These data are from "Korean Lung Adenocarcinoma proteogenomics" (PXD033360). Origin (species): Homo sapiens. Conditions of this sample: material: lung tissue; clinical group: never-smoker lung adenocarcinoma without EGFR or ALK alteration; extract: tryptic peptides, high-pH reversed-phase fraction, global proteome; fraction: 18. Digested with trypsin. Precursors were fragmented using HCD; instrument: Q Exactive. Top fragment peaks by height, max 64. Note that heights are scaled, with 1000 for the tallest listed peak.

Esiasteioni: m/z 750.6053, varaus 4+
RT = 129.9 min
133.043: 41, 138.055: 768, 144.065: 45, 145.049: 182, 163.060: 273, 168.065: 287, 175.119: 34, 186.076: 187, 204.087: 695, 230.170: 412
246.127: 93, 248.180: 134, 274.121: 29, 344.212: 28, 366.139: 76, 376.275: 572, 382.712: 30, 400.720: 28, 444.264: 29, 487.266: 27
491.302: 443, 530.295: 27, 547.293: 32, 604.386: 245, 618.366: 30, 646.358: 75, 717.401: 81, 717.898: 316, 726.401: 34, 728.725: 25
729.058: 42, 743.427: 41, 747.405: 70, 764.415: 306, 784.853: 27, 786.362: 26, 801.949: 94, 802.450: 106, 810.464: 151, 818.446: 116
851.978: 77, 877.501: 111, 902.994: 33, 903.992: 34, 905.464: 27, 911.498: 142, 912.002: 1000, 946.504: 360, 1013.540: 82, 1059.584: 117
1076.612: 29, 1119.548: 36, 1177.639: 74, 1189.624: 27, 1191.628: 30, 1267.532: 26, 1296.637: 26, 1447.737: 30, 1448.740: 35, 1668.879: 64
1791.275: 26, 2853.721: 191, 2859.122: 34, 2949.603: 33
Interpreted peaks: 376.275 = y1 +K(+229.16) | 491.302 = y2 +D | 604.386 = y3 +I | 764.415 = y4 +C(+57.02) | 382.712 = y4^2+ | 877.501 = y5 +I | 1177.639 = y8 +TAQ | 344.212 = b1 +(+229.16)-N | 743.427 = b5 | 726.401 = b5-NH3 | 138.055 = HexNAc fragment oxonium | 144.065 = HexNAc fragment oxonium | 168.065 = HexNAc-2H2O oxonium | 186.076 = HexNAc-H2O oxonium | 204.087 = HexNAc oxonium | 366.139 = HexHexNAc oxonium | 810.464 = Y0^2+ | 912.002 = Y1^2+ | 1013.540 = Y2^2+ | 246.127 = int IC(+57.02)-CO | 274.121 = int IC(+57.02) | 133.043 = Imm-C(cam) | 230.170 = whole tag
Proposed peptides:
#1 (+229.16)-N(+1378.48)VTAQIC(+57.02)IDK(+229.16) via the M+1 peak 90%
Modified residues: a TMT 6/10/11-plex tag on the N-terminus, an N-glycan of composition HexNAc2Hex6 on N1, carbamidomethylation on C7 and a TMT 6/10/11-plex tag on K10
Elemental formula: C116[13C]8H210N18[15N]2O61S
Monoisotopic mass: 2997.3875 Da
Bond coverage: 7 of 9
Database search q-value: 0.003
Source protein: Collagen alpha-1(VI) chain (COL6A1, P12109)
Location: 804-813
Organism: Homo sapiens